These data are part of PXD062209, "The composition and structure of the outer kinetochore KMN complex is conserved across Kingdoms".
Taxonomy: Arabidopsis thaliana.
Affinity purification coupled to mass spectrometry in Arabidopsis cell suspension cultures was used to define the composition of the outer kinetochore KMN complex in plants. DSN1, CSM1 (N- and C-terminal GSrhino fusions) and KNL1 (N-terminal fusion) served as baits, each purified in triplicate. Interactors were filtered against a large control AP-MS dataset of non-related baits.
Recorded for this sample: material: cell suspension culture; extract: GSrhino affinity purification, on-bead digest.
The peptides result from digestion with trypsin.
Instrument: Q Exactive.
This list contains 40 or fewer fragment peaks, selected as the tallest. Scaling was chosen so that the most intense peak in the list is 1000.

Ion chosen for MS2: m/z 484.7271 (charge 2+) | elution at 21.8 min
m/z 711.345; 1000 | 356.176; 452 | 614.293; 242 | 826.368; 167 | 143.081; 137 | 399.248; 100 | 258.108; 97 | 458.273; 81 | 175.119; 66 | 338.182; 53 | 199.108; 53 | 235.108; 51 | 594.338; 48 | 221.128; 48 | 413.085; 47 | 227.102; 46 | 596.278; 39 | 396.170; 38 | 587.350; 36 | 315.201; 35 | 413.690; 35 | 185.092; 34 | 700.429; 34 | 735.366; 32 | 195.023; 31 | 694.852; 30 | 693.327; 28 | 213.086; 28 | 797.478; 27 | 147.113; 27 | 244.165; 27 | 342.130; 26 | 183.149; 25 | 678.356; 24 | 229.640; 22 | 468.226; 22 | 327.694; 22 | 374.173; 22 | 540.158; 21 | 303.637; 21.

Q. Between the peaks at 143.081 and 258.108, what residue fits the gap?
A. For a gap of 115.027, the match is aspartate (D), with residue mass 115.027.

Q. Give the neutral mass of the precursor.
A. 967.440 Da, calculated as (m/z − 1.00728) × 2.

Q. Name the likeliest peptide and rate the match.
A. {"AADPEFYR": "secure, 99%"}

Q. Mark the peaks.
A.
143.08 b2
175.12 y1
185.09 int. DP-28
199.11 int. PE-28
213.09 int. DP
227.10 int. PE
258.11 b3
338.18 y2
342.13 int. DPE
356.18 y5^2
374.17 int. PEF
413.69 y6^2
468.23 y3-17
596.28 y4-18
614.29 y4
711.35 y5
826.37 y6

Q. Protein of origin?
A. Pre-mRNA-splicing factor SYF2 (C24_LOCUS7879, A0A5S9WYU9), residues 223 to 230 (shared; other genes: 2).

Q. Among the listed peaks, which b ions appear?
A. b2 and b3.

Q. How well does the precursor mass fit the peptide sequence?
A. The m/z should be 484.7272 in theory, so the error is -0.3 ppm.